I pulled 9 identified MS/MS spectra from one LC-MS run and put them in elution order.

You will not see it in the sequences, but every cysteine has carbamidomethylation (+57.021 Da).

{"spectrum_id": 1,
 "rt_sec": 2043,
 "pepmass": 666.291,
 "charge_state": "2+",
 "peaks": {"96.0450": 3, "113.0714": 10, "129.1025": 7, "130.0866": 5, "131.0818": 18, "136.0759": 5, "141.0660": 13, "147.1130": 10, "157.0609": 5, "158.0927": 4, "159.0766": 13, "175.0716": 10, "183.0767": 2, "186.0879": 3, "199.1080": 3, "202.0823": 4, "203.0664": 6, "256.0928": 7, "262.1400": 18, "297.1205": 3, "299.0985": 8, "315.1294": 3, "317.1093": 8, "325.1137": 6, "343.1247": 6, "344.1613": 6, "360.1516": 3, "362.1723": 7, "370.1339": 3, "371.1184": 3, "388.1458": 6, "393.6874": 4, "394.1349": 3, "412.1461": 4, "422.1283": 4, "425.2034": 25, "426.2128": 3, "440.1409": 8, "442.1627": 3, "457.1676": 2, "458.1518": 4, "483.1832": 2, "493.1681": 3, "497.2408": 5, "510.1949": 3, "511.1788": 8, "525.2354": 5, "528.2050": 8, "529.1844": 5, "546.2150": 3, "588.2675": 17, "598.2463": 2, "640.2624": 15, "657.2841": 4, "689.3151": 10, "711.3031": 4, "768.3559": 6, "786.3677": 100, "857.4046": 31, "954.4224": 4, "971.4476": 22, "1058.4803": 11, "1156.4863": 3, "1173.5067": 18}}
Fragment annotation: y1-H2O = 129.1025, y1-NH3 = 130.0866, a2 = 131.0818, imm. Y = 136.0759, b2-H2O = 141.0660, y1 = 147.1130, internal NA-CO = 158.0927, b2 = 159.0766, internal N[+0.9840]S-CO = 175.0716, internal NA = 186.0879, internal PT = 199.1080, internal SN = 202.0823, internal N[+0.9840]S = 203.0664, b3-H2O = 256.0928, y2 = 262.1400, internal N[+0.9840]SN-H2O = 299.0985, internal N[+0.9840]SN = 317.1093, b4-H2O = 343.1247, internal PTY-H2O = 344.1613, internal PTY = 362.1723, internal N[+0.9840]SNA = 388.1458, y6²⁺ = 393.6874, y3 = 425.2034, internal YYD = 442.1627, b5-H2O = 457.1676, b5-NH3 = 458.1518, internal PTYY = 525.2354, b6-H2O = 528.2050, b6-NH3 = 529.1844, b6 = 546.2150, y4 = 588.2675, internal PTYYD = 640.2624, p-H2O²⁺ = 657.2841, y5 = 689.3151, y6-H2O = 768.3559, y6 = 786.3677, y7 = 857.4046, y8-NH3 = 954.4224, y8 = 971.4476, y9 = 1058.4803, y10-NH3 = 1156.4863, y10 = 1173.5067
Leading candidate: GTN[+0.9840]SNAPTYYDK, confident, 99%

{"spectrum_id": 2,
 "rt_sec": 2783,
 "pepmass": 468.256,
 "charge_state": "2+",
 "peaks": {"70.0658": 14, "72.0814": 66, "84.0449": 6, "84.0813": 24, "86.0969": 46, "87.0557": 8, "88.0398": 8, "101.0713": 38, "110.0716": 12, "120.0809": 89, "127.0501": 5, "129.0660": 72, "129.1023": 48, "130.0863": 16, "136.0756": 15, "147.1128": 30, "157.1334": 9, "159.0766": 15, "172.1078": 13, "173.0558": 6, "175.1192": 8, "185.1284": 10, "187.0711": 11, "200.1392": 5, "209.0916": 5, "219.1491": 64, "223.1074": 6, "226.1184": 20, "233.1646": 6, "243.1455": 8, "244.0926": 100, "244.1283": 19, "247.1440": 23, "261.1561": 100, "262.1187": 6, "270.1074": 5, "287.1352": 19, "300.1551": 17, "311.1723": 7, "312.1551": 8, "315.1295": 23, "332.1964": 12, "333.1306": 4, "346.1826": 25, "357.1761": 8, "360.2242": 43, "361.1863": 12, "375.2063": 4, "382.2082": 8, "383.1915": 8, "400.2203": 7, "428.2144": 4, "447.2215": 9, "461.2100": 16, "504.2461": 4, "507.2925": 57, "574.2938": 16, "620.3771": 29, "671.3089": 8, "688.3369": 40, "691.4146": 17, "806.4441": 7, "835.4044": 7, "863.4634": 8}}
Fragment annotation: imm. V = 72.0814, imm. K-NH3 = 84.0813, imm. L/I = 86.0969, imm. N = 87.0557, imm. D = 88.0398, a2 = 101.0713, imm. F = 120.0809, b2 = 129.0660, y1-H2O = 129.1023, y1-NH3 = 130.0863, y1 = 147.1128, internal AL-CO = 157.1334, internal DA-CO = 159.0766, internal GD = 173.0558, internal AL = 185.1284, internal DA = 187.0711, internal FV-CO = 219.1491, y2-H2O = 243.1455, b3 = 244.0926, y2-NH3 = 244.1283, internal FV = 247.1440, y2 = 261.1561, a4 = 287.1352, internal DAL = 300.1551, b4 = 315.1295, internal ALF = 332.1964, internal GDAL = 357.1761, y3 = 360.2242, internal FVN = 361.1863, a5 = 400.2203, b5 = 428.2144, internal DALF = 447.2215, y4 = 507.2925, y5 = 620.3771, y6 = 691.4146, y7 = 806.4441, y8 = 863.4634
Leading candidate: AGDALFVNK with an M+1 precursor, confident, 99%

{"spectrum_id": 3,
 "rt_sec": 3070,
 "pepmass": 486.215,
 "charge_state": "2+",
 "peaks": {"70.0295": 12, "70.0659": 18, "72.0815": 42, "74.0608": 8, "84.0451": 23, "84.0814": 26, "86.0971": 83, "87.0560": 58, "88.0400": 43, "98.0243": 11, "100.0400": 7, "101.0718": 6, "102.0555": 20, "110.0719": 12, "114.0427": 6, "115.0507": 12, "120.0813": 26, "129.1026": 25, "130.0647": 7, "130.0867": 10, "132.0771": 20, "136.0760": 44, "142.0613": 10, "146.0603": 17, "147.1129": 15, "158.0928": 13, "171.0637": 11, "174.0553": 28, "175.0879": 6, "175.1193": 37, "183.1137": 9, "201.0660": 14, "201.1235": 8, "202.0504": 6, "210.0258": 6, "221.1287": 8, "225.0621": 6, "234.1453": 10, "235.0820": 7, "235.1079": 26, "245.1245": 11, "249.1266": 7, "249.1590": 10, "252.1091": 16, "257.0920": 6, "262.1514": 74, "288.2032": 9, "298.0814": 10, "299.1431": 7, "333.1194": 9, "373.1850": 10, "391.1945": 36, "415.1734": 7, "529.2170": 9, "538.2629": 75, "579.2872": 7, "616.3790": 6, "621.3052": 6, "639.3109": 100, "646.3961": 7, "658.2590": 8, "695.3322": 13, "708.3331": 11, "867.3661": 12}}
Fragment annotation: imm. T = 74.0608, imm. E-H2O = 84.0451, a1 = 87.0560, imm. E = 102.0555, imm. F = 120.0813, y1-NH3 = 158.0928, y1 = 175.1193, y2-NH3 = 245.1245, y2 = 262.1514, b2 = 333.1194, y3-H2O = 373.1850, y3 = 391.1945, y4 = 538.2629, y5-H2O = 621.3052, y5 = 639.3109
Leading candidate: NW[+31.9898]TFESR, fairly confident, 90%

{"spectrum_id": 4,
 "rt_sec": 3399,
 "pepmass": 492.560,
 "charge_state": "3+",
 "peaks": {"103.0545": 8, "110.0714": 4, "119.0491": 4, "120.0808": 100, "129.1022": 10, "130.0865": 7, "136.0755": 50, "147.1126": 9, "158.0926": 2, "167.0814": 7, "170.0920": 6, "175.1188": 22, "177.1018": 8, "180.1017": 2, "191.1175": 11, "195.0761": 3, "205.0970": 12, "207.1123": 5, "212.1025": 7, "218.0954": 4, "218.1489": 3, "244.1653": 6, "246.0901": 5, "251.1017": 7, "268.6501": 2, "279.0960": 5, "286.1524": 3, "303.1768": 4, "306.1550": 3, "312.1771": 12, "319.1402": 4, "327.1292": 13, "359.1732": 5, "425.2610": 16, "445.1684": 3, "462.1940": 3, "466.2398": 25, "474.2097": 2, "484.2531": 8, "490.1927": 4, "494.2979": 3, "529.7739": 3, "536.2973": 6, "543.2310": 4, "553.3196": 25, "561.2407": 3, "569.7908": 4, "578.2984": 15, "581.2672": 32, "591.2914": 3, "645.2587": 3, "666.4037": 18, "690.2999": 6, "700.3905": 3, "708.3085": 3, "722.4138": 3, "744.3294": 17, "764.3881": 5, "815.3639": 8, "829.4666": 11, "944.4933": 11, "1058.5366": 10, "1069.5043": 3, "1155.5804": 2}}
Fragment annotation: imm. Y = 136.0755, y1-NH3 = 158.0926, y1 = 175.1188, a2 = 218.0954, b2 = 246.0901, y2-NH3 = 286.1524, y2 = 303.1768, b3 = 359.1732, y3 = 466.2398, y4 = 581.2672, y5 = 744.3294, y6 = 815.3639
Leading candidate: NMLETAAYDYQR with an M+1 precursor, confident, 99%

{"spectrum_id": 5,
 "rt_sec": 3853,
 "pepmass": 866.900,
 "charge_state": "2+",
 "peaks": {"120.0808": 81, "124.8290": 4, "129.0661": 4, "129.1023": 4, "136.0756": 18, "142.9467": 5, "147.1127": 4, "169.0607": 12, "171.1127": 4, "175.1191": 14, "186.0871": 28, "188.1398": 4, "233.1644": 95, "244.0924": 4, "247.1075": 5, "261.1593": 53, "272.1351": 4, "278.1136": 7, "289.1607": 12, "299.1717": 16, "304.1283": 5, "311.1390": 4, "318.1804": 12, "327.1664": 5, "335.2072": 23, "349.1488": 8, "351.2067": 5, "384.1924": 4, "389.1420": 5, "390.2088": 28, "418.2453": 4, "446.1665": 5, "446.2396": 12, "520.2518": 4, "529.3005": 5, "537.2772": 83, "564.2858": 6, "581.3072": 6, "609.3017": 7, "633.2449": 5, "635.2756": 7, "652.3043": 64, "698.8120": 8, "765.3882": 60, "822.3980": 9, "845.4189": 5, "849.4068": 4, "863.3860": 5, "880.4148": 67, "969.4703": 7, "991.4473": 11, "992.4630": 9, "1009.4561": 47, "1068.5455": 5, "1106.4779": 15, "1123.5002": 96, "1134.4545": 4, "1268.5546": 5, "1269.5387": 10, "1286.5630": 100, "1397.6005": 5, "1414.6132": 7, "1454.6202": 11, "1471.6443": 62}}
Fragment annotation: imm. F = 120.0808, imm. Y = 136.0756, internal LG = 171.1127, y1 = 175.1191, internal GQ = 186.0871, a2 = 233.1644, internal NE = 244.0924, b2 = 261.1593, y2-NH3 = 272.1351, internal YN = 278.1136, y2 = 289.1607, internal LGQ = 299.1717, b3 = 318.1804, internal GQY = 349.1488, y3 = 390.2088, a4 = 418.2453, b4 = 446.2396, y4-NH3 = 520.2518, y4 = 537.2772, a5 = 581.3072, b5 = 609.3017, y5-NH3 = 635.2756, y5 = 652.3043, y11-H2O²⁺ = 698.8120, y6 = 765.3882, y7-NH3 = 863.3860, y7 = 880.4148, y8-H2O = 991.4473, y8 = 1009.4561, y9-NH3 = 1106.4779, y9 = 1123.5002, y10-H2O = 1268.5546, y10-NH3 = 1269.5387, y10 = 1286.5630, y11-NH3 = 1397.6005, y11 = 1414.6132, y12-NH3 = 1454.6202, y12 = 1471.6443
Leading candidate: FLGQYNEDIDFTNR with an M+1 precursor, confident, 99%

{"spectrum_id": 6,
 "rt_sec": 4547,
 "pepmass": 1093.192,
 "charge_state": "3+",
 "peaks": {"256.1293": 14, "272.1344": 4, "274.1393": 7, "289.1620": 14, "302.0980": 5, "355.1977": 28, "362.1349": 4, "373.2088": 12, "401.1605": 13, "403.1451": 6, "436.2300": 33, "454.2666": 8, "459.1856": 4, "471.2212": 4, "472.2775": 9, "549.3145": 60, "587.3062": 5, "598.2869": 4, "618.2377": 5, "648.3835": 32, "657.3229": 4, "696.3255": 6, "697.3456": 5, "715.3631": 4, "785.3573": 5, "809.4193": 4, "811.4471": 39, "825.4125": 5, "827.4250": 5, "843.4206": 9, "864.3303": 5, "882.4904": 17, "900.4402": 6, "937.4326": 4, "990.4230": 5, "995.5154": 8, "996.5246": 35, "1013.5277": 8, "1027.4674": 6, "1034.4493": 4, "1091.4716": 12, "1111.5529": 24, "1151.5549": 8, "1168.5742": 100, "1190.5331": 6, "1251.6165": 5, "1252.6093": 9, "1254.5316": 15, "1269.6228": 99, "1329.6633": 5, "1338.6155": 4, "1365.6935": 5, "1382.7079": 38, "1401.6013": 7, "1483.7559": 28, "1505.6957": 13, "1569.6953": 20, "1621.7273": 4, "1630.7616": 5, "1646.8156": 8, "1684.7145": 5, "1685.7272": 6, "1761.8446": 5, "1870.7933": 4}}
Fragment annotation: b3-H2O = 256.1293, y2-NH3 = 272.1344, b3 = 274.1393, y2 = 289.1620, internal GED = 302.0980, b4-H2O = 355.1977, b4 = 373.2088, internal TGED = 403.1451, y3 = 436.2300, b5-H2O = 454.2666, internal VDQQ = 471.2212, b5 = 472.2775, y4 = 549.3145, b6 = 587.3062, y5 = 648.3835, b7-H2O = 697.3456, b7 = 715.3631, y6 = 811.4471, b8-H2O = 825.4125, b8 = 843.4206, y7 = 882.4904, b9 = 900.4402, y16-NH3²⁺ = 937.4326, b10-H2O = 995.5154, y8 = 996.5246, b10 = 1013.5277, y9 = 1111.5529, y10-NH3 = 1151.5549, y10 = 1168.5742, y11-H2O = 1251.6165, y11-H2O iso1 = 1252.6093, y11 = 1269.6228, b13 = 1329.6633, y12 = 1382.7079, y13 = 1483.7559, b16 = 1630.7616, y14 = 1646.8156, y15 = 1761.8446
Leading candidate: SVSVVDQQGLSQTGEDYTLTGDNAYVLFNR with an M+1 precursor, confident, 99%

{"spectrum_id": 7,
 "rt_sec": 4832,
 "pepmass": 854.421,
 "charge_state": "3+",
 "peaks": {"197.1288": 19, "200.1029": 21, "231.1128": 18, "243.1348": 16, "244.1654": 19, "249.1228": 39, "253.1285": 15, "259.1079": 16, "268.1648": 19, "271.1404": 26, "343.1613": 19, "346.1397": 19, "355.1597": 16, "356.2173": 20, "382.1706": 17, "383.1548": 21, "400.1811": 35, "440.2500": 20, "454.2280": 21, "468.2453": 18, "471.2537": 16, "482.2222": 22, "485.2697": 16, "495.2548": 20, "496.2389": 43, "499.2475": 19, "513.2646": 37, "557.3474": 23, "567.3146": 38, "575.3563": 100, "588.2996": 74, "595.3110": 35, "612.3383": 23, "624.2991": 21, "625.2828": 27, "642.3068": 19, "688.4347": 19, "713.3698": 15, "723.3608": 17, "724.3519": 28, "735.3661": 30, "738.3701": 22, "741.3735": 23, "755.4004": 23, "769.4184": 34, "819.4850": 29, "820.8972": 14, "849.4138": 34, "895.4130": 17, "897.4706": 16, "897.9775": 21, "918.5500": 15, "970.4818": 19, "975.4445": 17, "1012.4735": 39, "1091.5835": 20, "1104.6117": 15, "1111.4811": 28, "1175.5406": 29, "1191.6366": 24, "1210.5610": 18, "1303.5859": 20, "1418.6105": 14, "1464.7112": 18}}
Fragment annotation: a2 = 249.1228, b2-H2O = 259.1079, b3-H2O = 346.1397, y5 = 575.3563, y6 = 688.4347, y7 = 819.4850, y16²⁺ = 897.4706, y16²⁺ iso1 = 897.9775, y8 = 918.5500, y10 = 1104.6117, y11 = 1191.6366
Leading candidate: EFSATETPVDKYSADVMIPAFLK with an M+2 precursor, fairly confident, 90%

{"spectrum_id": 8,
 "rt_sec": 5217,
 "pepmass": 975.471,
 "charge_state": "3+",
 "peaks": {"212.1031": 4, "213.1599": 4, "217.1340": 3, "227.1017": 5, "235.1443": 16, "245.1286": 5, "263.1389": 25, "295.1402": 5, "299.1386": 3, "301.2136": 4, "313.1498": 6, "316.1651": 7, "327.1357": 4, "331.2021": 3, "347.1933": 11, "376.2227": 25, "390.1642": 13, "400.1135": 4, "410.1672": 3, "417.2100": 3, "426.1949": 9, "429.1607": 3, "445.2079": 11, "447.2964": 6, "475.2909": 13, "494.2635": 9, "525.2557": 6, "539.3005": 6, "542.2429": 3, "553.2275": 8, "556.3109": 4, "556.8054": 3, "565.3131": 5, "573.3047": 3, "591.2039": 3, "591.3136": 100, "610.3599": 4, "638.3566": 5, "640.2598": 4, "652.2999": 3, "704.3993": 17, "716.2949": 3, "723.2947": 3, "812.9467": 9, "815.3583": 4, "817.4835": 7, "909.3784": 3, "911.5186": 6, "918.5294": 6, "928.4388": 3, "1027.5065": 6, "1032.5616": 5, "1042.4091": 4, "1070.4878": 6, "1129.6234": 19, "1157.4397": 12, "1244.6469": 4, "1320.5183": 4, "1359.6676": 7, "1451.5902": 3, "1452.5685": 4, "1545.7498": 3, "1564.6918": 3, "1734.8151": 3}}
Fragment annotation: internal PN = 212.1031, internal VI = 213.1599, internal PE = 227.1017, a2 = 235.1443, b2-H2O = 245.1286, b2 = 263.1389, internal PNT-H2O = 295.1402, internal YY-CO = 299.1386, internal PNT = 313.1498, internal PFA = 316.1651, internal YY = 327.1357, y3 = 347.1933, b3 = 376.2227, internal YPE = 390.1642, internal PFAE = 445.2079, a4 = 447.2964, b4 = 475.2909, y4 = 494.2635, internal YPEY = 553.2275, y10-H2O²⁺ = 556.3109, y10-NH3²⁺ = 556.8054, y10²⁺ = 565.3131, y5-H2O = 573.3047, y5 = 591.3136, a5 = 610.3599, b5 = 638.3566, internal PEYYS = 640.2598, y6 = 704.3993, y7 = 817.4835, y8 = 918.5294, b8 = 1027.5065, y9 = 1032.5616, y10 = 1129.6234, y11 = 1244.6469, y12 = 1359.6676, y13 = 1545.7498
Leading candidate: YVIVYPEYYSTWDDPNTLIPFAEK with an M+1 precursor, confident, 99%

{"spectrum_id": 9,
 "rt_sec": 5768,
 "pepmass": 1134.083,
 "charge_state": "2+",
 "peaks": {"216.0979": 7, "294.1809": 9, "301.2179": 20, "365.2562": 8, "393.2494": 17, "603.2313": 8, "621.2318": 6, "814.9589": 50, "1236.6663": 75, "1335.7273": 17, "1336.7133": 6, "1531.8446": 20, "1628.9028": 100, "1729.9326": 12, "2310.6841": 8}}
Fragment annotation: internal NT = 216.0979, internal PPV = 294.1809, internal PPVV = 393.2494, b6-NH3 = 621.2318, y14²⁺ = 814.9589, y10 = 1236.6663, y11 = 1335.7273, y13 = 1531.8446, y14 = 1628.9028, y15 = 1729.9326
Leading candidate: GSMFNTPPVVPIYTLMETLR with an M+1 precursor, fairly confident, 85% / something unlisted, doubtful, 15%

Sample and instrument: The sample was obtained from Segatella baroniae B14. Prevotella bryantii B14 was grown anaerobically with or without monensin (ethanol vehicle control) and sampled over 72 h for label-free proteomics. The design compares monensin-treated and control cultures across time points, with triplicate cultures. Conditions of this sample: strain: B14; material: cells; medium: M2-B. Peptides were generated by digestion with trypsin. Instrument: Q Exactive HF, HCD.